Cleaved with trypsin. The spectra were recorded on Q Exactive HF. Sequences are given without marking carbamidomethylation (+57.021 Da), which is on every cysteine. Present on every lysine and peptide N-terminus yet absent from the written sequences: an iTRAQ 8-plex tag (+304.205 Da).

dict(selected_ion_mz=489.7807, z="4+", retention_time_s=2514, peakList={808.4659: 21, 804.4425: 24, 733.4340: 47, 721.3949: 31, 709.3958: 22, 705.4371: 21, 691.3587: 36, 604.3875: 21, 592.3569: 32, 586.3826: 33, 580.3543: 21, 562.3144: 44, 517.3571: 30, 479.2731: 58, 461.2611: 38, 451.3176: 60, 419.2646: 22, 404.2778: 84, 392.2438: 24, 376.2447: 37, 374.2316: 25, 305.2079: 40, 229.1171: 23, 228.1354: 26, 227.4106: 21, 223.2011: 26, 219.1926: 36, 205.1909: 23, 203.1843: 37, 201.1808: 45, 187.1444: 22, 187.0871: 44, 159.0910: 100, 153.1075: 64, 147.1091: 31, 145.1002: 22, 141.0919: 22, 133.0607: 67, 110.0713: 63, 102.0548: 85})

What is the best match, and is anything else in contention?
SSLETLNVVEEK - secure, 99%

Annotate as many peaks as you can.
* 102.0548 = imm E
* 305.2079 = tag ion
* 392.2438 = b1+
* 451.3176 = y1+
* 461.2611 = b2-H2O+
* 479.2731 = b2+
* 580.3543 = y2+
* 592.3569 = b3+
* 709.3958 = y3+
* 721.3949 = b4+
* 804.4425 = b5-H2O+
* 808.4659 = y4+

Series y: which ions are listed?
y1, y2, y3 and y4.

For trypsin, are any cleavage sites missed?
Zero missed sites.